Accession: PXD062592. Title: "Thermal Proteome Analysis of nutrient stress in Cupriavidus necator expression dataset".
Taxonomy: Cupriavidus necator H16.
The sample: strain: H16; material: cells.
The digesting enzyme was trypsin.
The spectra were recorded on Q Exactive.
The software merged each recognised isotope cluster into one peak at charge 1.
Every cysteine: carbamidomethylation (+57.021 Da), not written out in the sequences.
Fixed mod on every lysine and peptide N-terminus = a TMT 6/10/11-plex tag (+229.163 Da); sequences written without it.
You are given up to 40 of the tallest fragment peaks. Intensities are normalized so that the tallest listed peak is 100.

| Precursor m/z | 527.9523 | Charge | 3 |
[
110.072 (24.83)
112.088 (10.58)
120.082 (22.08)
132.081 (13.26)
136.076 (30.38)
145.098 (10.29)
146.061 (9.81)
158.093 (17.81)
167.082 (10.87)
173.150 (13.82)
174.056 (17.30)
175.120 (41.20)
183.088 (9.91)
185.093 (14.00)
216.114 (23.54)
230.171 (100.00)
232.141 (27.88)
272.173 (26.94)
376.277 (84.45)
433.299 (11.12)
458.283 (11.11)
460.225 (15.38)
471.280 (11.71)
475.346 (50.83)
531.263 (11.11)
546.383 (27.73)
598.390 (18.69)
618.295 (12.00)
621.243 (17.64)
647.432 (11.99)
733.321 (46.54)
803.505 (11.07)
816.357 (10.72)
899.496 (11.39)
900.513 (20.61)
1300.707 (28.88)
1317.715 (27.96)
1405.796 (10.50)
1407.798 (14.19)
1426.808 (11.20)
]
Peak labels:
| m/z | ion |
|---|---|
| 230.17 | intact tag |
| 376.28 | y1 |
| 475.35 | y2 |
| 733.32 | b5 |
| 546.38 | y3 |
| 460.23 | b2 |
| 618.30 | b4 |
| 647.43 | y4 |
| 531.26 | b3 |
| 816.36 | b6-H2O |
Rank 1: DDASDTTTAVK (prob. 99%)
Modifications: only the fixed ones; Formula: C60[13C]8H114N14[15N]2O26; Monoisotopic mass: 1580.8299 Da; Precursor mass error: +3.2 ppm; Cleavages seen: 8 of 10; From protein: ABC transporter substrate-binding protein (H16_A3655, Q0K5K9); Protein positions: 66-76